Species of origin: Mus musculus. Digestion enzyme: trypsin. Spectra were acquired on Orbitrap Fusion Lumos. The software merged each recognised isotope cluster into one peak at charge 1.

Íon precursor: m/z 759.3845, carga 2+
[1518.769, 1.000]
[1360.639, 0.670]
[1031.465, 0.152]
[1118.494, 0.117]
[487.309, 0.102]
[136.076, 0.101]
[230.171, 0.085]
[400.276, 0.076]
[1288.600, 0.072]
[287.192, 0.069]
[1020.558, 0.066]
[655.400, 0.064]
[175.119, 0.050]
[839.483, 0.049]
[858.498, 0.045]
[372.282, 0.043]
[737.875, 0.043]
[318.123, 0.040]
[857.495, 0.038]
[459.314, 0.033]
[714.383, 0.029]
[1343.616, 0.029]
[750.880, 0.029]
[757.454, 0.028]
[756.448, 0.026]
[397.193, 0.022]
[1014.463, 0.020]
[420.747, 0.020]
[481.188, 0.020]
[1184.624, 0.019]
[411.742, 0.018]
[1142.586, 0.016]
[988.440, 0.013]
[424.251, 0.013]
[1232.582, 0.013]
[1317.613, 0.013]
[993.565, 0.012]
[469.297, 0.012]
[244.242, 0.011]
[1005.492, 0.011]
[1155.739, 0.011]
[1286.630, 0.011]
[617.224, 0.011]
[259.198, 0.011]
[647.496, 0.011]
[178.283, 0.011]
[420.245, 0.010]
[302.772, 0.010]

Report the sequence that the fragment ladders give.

Since the precursor at m/z 759.3845 has charge 2+, its neutral mass is 1516.754 Da.

The y series is read from the C-terminus and starts from water plus a proton (19.018):
y1 175.119: +156.101 = R
y 1031.465: +856.346 = a gap of unknown composition
y 1118.494: +87.029 = S
Taking the last y ion from MH+ leaves 399.27 = a gap (could be A + V, or G + L/I, after taking off the terminal +229.16, in either order)

Series: b; read from: N-terminus; start: a proton (1.007):
b1 287.192: +286.185 = G with the terminal +229.16
b2 400.276: +113.084 = L/I
b3 487.309: +87.033 = S
b5 655.400: +168.091 = a gap (could be A + P, in either order)
b6 756.448: +101.048 = T
b7 857.495: +101.047 = T
b8 1020.558: +163.063 = Y
Interval from the last b ion to the full peptide (MH+ less H2O): 479.19 = a gap of unknown composition

The complement of y 175.119 lies 323.09 from b 1020.558: a gap (could be C(+57.02) + Y, in either order)

From these steps alone: [+229.1629]-GLS<168.091>TTY<323.09>R. I and L are not distinguished.

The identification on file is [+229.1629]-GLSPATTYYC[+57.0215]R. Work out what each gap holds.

Gap 168.091 -> PA (168.090)
Gap 323.09 -> YC[+57.0215] (323.094)
Peptide mass: 1516.755 Da (calculated).

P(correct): 99%
Identified fragments: y8 1031.465, y9 1118.494, b3 487.309, imm Y 136.076, whole tag 230.171, b2 400.276, b1 287.192, b8 1020.558, b5 655.400, y1 175.119, b7-H2O 839.483, a2 372.282, y2-NH3 318.123, b7 857.495, a3 459.314, parent-NH3^2+ 750.880, b6 756.448, y3-NH3 481.188, b3-H2O 469.297, a1 259.198